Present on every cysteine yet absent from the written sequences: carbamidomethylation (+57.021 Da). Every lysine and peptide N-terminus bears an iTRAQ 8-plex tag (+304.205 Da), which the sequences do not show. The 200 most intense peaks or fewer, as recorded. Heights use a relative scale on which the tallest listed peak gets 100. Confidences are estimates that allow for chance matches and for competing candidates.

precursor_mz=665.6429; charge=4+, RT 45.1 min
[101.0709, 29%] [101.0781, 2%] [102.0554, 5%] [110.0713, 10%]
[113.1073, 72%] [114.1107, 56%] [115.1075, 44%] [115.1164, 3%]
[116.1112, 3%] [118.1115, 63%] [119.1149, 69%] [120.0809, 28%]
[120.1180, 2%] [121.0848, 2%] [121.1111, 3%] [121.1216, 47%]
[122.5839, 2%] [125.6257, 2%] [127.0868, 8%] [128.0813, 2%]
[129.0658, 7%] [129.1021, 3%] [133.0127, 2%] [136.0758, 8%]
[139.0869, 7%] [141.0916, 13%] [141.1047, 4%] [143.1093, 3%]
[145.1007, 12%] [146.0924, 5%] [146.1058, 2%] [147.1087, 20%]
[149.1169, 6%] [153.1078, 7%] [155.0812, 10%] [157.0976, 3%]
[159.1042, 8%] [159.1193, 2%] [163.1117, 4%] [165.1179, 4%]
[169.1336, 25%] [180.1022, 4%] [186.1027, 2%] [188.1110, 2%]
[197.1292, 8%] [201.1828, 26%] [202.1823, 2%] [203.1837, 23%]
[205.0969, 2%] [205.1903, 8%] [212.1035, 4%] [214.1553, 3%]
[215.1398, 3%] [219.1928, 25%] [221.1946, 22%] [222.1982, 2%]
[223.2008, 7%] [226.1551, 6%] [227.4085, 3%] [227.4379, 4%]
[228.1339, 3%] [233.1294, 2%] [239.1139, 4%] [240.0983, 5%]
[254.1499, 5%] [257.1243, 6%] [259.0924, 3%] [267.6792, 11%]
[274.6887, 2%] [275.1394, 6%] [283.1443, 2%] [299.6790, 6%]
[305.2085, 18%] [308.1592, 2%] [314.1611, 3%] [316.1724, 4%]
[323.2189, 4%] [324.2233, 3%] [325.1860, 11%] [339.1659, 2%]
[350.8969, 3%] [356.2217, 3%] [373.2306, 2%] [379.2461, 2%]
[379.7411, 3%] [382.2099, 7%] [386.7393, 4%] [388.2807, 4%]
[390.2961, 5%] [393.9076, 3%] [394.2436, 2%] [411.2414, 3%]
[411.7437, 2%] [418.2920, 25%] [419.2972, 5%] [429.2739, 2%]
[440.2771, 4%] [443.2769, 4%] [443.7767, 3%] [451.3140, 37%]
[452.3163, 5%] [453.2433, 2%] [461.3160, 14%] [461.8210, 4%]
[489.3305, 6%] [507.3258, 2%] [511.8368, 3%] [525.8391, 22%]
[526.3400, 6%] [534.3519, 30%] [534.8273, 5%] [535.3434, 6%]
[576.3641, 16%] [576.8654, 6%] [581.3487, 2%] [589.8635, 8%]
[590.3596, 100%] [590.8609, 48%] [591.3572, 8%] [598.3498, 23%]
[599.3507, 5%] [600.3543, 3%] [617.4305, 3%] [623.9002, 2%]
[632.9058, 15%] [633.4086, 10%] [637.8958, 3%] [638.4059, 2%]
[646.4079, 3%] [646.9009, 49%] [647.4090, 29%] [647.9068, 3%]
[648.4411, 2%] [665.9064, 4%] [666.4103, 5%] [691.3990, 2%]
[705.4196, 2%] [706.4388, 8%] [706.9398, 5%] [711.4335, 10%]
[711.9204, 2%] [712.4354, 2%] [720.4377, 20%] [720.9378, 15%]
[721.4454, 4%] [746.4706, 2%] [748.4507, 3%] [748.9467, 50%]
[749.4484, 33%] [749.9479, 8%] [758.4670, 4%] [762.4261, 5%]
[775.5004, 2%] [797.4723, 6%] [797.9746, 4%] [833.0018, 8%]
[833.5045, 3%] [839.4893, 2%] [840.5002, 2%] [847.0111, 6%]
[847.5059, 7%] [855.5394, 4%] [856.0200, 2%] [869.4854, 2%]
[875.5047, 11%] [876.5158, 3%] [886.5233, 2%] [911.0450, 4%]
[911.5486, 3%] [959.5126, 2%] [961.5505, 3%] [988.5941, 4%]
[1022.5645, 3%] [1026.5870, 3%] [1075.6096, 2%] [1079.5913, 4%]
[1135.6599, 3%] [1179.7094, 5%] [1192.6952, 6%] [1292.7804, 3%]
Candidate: IAKEEIFGPVQQIM(ox)K - almost certain
Chemical formula: C100[13C]21H203N28[15N]3O32S | Calculated monoisotopic mass: 2658.5547 Da | Error: -4.6 ppm | Cleavages seen: 14 of 14 | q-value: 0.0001 | Neutral mass: 2658.542 Da | Stretches of unproven order: none
Labelled peaks: 101.0709 = imm Q, 102.0554 = imm E, 113.1073 = reporter, 114.1107 = reporter, 115.1075 = reporter, 115.1164 = reporter, 116.1112 = reporter, 118.1115 = reporter, 119.1149 = reporter, 120.1180 = reporter, 121.1111 = reporter, 121.1216 = reporter, 254.1499 = internal GPV, 267.6792 = y2-CH4SO 2+, 299.6790 = y2 2+, 305.2085 = cleaved tag, 324.2233 = y3-CH4SO 2+, 325.1860 = internal PVQ, 356.2217 = y3 2+, 390.2961 = a1, 418.2920 = b1, 419.2972 = b1 M+1, 451.3140 = y1, 452.3163 = y1 M+1, 453.2433 = internal PVQQ, 461.3160 = b3 2+, 461.8210 = b3 2+ M+1, 489.3305 = b2, 525.8391 = b4 2+, 526.3400 = b4 2+ M+1, 534.3519 = y2-CH4SO, 581.3487 = b5-H2O 2+, 590.3596 = b5 2+, 590.8609 = b5 2+ M+1, 591.3572 = b5 2+ M+2, 598.3498 = y2, 599.3507 = y2 M+1, 600.3543 = y2 M+2, 637.8958 = b6-H2O 2+, 646.9009 = b6 2+, 711.4335 = y3, 711.9204 = b7-NH3 2+, 712.4354 = y3 M+1, 720.4377 = b7 2+, 720.9378 = b7 2+ M+1, 721.4454 = b7 2+ M+2, 748.9467 = b8 2+, 749.4484 = b8 2+ M+1, 749.9479 = b8 2+ M+2, 762.4261 = internal AKEE, 797.4723 = b9 2+, 797.9746 = b9 2+ M+1, 839.4893 = y4, 840.5002 = y4 M+1, 847.0111 = b10 2+, 847.5059 = b10 2+ M+1, 911.0450 = b11 2+, 911.5486 = b11 2+ M+1, 1179.7094 = b5, 1292.7804 = b6

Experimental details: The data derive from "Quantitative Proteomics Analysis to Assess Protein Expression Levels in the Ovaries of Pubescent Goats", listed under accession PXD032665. The sample was obtained from Capra hircus. Sample details: strain: Anhui white goat; material: ovary; itraq mix: prepubertal and pubertal ovaries. The protein sample was treated with trypsin for digestion. Measured on Q Exactive HF.